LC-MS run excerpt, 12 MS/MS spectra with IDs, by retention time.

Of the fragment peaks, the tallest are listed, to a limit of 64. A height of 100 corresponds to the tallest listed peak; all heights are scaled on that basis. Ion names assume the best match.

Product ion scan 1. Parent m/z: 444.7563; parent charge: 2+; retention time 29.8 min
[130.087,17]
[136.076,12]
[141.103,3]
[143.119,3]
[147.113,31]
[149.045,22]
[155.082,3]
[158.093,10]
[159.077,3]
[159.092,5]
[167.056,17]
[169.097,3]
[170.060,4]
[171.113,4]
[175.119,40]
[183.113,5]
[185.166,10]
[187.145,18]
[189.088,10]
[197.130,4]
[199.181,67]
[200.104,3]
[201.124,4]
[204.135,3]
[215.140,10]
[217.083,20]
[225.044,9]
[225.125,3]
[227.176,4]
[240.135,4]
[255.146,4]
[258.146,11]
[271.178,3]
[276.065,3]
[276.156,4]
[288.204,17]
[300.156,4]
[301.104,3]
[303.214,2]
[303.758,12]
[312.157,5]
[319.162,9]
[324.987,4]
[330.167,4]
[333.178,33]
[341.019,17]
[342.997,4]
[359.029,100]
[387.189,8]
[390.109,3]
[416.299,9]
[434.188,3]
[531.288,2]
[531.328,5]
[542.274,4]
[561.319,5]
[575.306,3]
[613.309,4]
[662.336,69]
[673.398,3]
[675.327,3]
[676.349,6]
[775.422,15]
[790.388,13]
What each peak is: y6 at 662.336, a2 at 199.181, y3 at 333.178, y1 at 147.113, y1-NH3 at 130.087, y7 at 775.422, y2-H2O at 258.146, internal SELG at 387.189, internal ISE-H2O at 312.157, internal ISE at 330.167, b2 at 227.176, internal ELG at 300.156, y2 at 276.156, y5 at 575.306
Suggested sequence: IISELGEK
Posterior probability: 0.99

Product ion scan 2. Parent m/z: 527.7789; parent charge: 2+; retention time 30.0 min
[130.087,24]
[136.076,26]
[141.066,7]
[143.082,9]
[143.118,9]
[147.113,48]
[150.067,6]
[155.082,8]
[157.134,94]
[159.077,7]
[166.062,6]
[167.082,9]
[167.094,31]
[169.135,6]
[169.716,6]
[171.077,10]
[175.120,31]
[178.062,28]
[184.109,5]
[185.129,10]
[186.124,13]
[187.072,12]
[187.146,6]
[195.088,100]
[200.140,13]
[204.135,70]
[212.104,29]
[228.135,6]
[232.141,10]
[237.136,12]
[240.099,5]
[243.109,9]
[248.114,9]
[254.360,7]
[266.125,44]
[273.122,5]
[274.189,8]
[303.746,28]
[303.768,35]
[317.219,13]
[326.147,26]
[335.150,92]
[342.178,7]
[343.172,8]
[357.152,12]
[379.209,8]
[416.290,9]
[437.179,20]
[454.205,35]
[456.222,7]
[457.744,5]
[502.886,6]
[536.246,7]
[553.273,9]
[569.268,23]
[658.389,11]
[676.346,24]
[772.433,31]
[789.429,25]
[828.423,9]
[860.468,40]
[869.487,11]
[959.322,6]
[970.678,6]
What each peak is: b2 at 195.088, y2 at 335.150, b3 at 266.125, y7 at 860.468, a2 at 167.094, y1 at 175.120, y6 at 789.429, y5 at 676.346, b3-H2O at 248.114, b4 at 379.209
Suggested sequence: GHALLIDC(+57.02)R
Posterior probability: 0.99

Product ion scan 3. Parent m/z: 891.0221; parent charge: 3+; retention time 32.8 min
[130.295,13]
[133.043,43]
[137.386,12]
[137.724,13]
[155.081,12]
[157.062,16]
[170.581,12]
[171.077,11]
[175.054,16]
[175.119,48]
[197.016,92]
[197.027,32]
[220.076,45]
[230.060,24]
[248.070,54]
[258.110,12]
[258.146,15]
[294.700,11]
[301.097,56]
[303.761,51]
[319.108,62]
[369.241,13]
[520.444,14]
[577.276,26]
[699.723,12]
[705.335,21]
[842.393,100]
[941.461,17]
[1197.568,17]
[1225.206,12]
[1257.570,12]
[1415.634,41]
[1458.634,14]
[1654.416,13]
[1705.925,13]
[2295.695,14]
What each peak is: y6 at 842.393, b3 at 319.108, b3-H2O at 301.097, b2 at 248.070, y1 at 175.119, a2 at 220.076, a1 at 133.043, y4 at 577.276, b2-H2O at 230.060, y5 at 705.335, y7 at 941.461, y9 at 1197.568
Suggested sequence: C(+57.02)SASC(+57.02)C(+57.02)EDSQASMQQVHQC(+57.02)IER
Posterior probability: 0.90

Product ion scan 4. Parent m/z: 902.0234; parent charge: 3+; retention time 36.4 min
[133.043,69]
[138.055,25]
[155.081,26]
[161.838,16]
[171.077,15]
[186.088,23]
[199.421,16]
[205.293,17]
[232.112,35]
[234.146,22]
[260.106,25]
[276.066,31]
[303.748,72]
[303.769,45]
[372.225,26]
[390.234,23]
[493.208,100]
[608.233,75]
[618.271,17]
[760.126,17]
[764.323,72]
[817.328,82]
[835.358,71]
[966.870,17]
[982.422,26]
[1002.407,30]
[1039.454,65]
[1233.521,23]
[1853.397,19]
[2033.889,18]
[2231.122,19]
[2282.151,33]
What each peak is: y4 at 493.208, b7 at 817.328, y5 at 608.233, y7 at 764.323, y8 at 835.358, immonium C(cam) at 133.043, y10 at 1039.454, internal C(+57.02)V-CO at 232.112, internal C(+57.02)D at 276.066, b9 at 1002.407, y9 at 982.422, internal C(+57.02)V at 260.106, b2 at 186.088
Suggested sequence: GQGRC(+57.02)EEGQC(+57.02)VC(+57.02)DEGFAGVDC(+57.02)GEK
Posterior probability: 0.90

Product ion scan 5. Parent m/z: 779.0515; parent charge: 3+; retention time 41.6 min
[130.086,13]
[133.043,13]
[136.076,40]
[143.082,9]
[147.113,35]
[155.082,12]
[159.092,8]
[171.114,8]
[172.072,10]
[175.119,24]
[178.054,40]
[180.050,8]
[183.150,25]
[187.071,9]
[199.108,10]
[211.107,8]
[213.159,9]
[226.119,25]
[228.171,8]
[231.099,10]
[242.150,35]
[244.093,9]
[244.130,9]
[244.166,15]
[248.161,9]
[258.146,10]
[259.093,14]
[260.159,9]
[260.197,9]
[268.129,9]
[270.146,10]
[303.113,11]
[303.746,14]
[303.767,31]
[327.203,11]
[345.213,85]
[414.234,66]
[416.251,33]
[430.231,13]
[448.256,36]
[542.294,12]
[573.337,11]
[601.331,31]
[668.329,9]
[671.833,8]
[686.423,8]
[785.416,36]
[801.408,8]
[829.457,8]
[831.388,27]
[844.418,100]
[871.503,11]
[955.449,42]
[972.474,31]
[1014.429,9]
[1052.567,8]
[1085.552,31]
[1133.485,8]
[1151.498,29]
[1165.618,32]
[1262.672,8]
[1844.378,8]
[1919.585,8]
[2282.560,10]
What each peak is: y9 at 844.418, y3 at 345.213, y10-NH3 at 955.449, immonium Y at 136.076, internal LQ at 242.150, y1 at 147.113, y4 at 416.251, y11 at 1085.552, y6 at 601.331, y10 at 972.474, b10 at 1151.498, b7-H2O at 831.388, b2 at 259.093, y1-NH3 at 130.086, y3-H2O at 327.203, internal MGN at 303.113, a2 at 231.099, internal APT at 270.146, internal KE at 258.146, internal GN at 172.072, internal PT at 199.108, b6-H2O at 668.329, y2 at 248.161, internal GE at 187.071, internal VL at 213.159, internal GGE at 244.093, internal PT-CO at 171.114, b10-H2O at 1133.485, internal VK at 228.171
Suggested sequence: EEVKEAYMGNVLQGGEGQAPTK
Posterior probability: 0.90

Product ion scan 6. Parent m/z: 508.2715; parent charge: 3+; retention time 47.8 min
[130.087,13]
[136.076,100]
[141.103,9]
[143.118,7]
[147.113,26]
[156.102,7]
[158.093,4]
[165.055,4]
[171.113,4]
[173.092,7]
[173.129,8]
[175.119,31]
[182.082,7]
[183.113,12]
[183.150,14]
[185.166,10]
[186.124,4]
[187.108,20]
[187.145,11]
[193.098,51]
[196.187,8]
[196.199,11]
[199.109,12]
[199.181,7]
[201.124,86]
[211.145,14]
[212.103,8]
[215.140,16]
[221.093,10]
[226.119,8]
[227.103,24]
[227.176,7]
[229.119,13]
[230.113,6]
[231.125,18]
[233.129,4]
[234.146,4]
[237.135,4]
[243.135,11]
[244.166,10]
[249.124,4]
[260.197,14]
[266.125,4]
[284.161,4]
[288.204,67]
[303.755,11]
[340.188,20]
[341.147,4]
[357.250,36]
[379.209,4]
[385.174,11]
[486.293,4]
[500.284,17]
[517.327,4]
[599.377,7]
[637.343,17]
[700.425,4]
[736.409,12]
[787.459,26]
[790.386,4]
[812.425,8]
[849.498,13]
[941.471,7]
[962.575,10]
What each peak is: immonium Y at 136.076, y2 at 288.204, a2 at 193.098, y1 at 175.119, internal PEI at 340.188, y4 at 500.284, y5 at 637.343, y7 at 849.498, y6 at 736.409, y8 at 962.575, b2 at 221.093, y1-NH3 at 158.093, internal NPE at 341.147
Suggested sequence: GYNPEILVHPDLR
Posterior probability: 0.99

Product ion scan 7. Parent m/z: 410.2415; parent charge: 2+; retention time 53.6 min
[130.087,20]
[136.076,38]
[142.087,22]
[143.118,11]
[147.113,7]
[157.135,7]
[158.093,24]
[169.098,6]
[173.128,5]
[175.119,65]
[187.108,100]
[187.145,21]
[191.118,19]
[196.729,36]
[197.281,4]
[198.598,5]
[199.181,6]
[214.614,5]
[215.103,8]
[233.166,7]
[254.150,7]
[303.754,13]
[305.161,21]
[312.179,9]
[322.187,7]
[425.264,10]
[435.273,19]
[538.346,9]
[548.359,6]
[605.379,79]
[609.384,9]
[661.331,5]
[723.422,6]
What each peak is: a2 at 187.108, y5 at 605.379, y1 at 175.119, y1-NH3 at 158.093, y2-NH3 at 305.161, y3 at 435.273, b2 at 215.103, y2 at 322.187, y4 at 548.359
Suggested sequence: DVGLIFR
Posterior probability: 0.99

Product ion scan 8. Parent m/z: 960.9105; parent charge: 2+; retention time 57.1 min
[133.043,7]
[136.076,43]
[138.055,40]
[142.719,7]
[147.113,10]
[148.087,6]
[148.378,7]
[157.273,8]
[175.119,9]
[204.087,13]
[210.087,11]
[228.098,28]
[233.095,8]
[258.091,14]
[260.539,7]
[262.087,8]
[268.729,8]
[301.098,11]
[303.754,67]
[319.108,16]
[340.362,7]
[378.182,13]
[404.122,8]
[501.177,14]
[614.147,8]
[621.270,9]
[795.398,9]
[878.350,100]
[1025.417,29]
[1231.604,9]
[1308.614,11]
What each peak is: y7 at 878.350, immonium Y at 136.076, y8 at 1025.417, b3 at 319.108, internal PC(+57.02)NE at 501.177, internal PC(+57.02) at 258.091, y3 at 378.182, b3-H2O at 301.098, y11 at 1308.614, y1 at 147.113, y5 at 621.270, internal C(+57.02)NE at 404.122, internal C(+57.02)T at 262.087, internal TM at 233.095, immonium C(cam) at 133.043
Suggested sequence: GC(+57.02)TMYVALFPC(+57.02)NEC(+57.02)AK
Posterior probability: 0.90

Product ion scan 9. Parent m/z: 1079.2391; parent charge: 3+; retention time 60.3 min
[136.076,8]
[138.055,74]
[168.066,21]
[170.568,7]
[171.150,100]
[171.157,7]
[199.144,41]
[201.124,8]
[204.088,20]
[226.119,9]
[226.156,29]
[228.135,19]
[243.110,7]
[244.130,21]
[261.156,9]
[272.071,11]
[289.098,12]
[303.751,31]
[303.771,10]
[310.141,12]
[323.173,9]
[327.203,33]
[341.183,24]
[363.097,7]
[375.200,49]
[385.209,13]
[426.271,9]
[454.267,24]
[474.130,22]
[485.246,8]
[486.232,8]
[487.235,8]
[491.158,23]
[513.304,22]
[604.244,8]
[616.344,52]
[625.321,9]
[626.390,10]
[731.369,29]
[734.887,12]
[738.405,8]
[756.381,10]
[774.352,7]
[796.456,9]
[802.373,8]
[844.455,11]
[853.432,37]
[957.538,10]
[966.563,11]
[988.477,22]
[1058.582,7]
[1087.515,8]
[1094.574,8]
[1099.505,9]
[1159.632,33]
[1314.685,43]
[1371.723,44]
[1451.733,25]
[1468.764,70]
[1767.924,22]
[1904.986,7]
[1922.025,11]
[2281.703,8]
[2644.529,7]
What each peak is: a2 at 171.150, y13 at 1468.764, y5 at 616.344, y3 at 375.200, y12 at 1371.723, b12 at 1314.685, b2 at 199.144, y10 at 1159.632, b3 at 327.203, y6 at 731.369, internal PK at 226.156, y13-NH3 at 1451.733, internal PKDL at 454.267, internal PKD at 341.183, internal QC(+57.02)SD at 491.158, b16 at 1767.924, y2-NH3 at 244.130, internal VQ at 228.135, y13++ at 734.887, internal QC(+57.02) at 289.098, internal PPD at 310.141, y7 at 844.455, y17 at 1922.025, y8 at 957.538, y2 at 261.156, internal PPDTTL at 625.321, y4-H2O at 485.246, b7 at 802.373, b4 at 487.235, y4-NH3 at 486.232, b10 at 1087.515, y9 at 1058.582, y17-NH3 at 1904.986, internal C(+57.02)SD at 363.097, internal QN at 243.110
Suggested sequence: VVQC(+57.02)SDLGLDKVPKDLPPDTTLLDLQNNK
Posterior probability: 0.99

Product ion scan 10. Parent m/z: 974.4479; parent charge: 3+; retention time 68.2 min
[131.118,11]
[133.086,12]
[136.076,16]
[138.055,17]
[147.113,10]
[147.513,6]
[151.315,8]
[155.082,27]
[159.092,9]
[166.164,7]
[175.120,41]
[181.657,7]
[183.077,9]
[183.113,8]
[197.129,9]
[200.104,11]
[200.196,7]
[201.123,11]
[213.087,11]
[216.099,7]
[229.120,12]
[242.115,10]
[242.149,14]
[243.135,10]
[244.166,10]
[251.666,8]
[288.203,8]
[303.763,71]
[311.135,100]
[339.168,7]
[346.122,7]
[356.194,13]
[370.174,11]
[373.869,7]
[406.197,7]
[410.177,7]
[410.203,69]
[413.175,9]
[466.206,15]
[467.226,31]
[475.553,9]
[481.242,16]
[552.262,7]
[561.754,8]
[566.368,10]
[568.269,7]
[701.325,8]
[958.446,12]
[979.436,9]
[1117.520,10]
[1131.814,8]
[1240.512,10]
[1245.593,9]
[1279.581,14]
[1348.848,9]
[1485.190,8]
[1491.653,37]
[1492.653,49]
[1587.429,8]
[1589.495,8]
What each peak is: b3 at 311.135, b4 at 410.203, y12 13C at 1492.653, y1 at 175.120, y12 at 1491.653, internal PPGSQ at 467.226, a2 at 155.082, b5 at 481.242, immonium Y at 136.076, y10 at 1279.581, y7 at 958.446, internal PD at 213.087, internal PGSQ at 370.174, internal AQ at 200.104, internal PGS at 242.115, y17++ at 979.436, immonium W at 159.092, b2 at 183.077, y5 at 701.325, b6 at 568.269, internal PPGS at 339.168, internal SQ at 216.099
Suggested sequence: (-17.03)-QAQVASGGGPGAPPGSQPDYSAAWAEYYR
Posterior probability: 0.90

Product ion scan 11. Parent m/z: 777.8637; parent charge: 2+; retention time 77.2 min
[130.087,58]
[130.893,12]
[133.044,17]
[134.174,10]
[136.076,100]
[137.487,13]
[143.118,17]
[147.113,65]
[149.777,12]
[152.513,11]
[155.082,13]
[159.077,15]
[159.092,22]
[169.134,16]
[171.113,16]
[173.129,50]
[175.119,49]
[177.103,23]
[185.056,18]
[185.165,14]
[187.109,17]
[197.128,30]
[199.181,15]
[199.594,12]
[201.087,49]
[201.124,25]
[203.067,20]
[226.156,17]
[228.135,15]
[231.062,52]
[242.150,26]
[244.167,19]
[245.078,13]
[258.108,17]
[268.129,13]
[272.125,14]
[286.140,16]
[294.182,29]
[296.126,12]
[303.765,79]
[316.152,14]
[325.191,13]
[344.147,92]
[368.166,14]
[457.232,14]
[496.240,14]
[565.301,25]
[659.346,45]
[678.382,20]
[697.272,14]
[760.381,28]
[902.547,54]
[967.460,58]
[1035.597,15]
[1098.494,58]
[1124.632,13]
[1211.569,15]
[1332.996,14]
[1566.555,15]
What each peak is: b3 at 344.147, y1 at 147.113, y9 at 1098.494, y1-NH3 at 130.087, y8 at 967.460, b2 at 231.062, y2 at 294.182, y5 at 565.301, a2 at 203.067, y6 at 678.382, immonium C(cam) at 133.044, internal IGD at 286.140, y10 at 1211.569, a3 at 316.152, internal GDV at 272.125, b4 at 457.232
Suggested sequence: DDIIMC(+57.02)EIGDVFK
Posterior probability: 0.99

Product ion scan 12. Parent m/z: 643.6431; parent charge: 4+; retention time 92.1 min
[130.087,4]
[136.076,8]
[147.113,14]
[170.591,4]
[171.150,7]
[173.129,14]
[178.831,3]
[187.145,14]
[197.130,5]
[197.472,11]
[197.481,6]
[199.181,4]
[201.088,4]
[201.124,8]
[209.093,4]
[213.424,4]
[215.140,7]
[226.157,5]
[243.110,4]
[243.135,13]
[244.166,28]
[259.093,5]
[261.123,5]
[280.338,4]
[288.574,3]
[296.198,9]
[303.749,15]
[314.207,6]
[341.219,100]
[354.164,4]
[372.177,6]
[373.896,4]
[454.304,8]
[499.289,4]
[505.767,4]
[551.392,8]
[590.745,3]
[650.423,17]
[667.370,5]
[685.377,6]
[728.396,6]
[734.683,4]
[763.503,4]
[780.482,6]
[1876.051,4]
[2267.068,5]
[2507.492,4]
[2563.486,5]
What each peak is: y3 at 341.219, y2 at 244.166, y6 at 650.423, internal LT-CO at 187.145, a2 at 173.129, y1 at 147.113, internal LE at 243.135, b3-H2O at 296.198, y4 at 454.304, b2 at 201.124, internal LT at 215.140, internal LEE at 372.177, y14++ at 780.482, b6 at 685.377, b3 at 314.207, y2-H2O at 226.157, internal PV at 197.130, b6-H2O at 667.370, internal EE at 259.093, y7 at 763.503, internal AE at 201.088, internal LEE-H2O at 354.164, internal NQ at 243.110, y1-NH3 at 130.087
Suggested sequence: LSLLEELTLAENQLLKLPVLPPK
Posterior probability: 0.90

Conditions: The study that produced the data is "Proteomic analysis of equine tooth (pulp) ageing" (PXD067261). Sample species: Equus caballus. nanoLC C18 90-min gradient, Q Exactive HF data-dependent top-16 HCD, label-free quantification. Recorded for this sample: material: dental pulp of cheek tooth; extract: guanidine hydrochloride extract. Digested with trypsin. Instrument | Q Exactive HF.